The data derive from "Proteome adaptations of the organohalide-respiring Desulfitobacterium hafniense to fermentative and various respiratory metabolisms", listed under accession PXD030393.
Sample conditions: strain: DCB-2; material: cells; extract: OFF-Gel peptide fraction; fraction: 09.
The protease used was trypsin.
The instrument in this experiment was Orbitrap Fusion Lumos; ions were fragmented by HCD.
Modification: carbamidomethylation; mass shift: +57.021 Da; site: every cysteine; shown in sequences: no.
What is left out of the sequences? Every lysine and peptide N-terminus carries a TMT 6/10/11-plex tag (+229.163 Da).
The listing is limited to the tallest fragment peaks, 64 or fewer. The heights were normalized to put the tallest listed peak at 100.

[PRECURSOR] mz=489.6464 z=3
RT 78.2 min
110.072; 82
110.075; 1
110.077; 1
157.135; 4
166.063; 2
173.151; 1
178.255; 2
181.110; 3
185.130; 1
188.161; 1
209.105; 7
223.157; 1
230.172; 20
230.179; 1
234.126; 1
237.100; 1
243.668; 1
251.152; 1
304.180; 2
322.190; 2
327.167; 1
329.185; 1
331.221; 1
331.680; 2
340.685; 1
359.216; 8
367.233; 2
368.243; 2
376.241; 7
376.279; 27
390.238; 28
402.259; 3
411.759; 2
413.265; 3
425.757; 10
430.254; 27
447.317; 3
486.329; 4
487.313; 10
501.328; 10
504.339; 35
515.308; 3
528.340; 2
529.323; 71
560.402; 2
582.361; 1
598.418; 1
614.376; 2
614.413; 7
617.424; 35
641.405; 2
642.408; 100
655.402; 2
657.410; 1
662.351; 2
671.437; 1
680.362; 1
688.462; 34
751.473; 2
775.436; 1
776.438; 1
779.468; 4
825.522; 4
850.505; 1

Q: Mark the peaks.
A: y1 = 376.28; y2 = 504.34; y3 = 617.42; y4 = 688.46; y5 = 825.52; y5++ = 413.27; b1 = 359.22; b2 = 430.25; b3 = 529.32; b4 = 642.41; b5 = 779.47; b5++ = 390.24; b6 = 850.51; b6++ = 425.76; y2-H2O = 486.33; y2-NH3 = 487.31; y4-NH3 = 671.44; a1 = 331.22; a2 = 402.26; a3 = 501.33; a4 = 614.41; a5 = 751.47; int. AL-CO = 157.14; int. HA-CO = 181.11; int. AL = 185.13; int. HA = 209.11; int. LH-CO = 223.16; int. LH = 251.15; int. LHA = 322.19; immonium H = 110.07; whole tag = 230.17

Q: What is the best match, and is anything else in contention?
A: EAVLHALQK
Match confidence: very strong, 99%

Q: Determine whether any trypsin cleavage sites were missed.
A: Zero missed sites.

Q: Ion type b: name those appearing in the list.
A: b1, b2, b3, b4, b5 and b6.

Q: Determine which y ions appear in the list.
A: y1, y2, y3, y4 and y5.

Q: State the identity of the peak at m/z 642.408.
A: At m/z 642.408 the ion is b4, which denotes the first 4 residues (EAVL), charge 1+.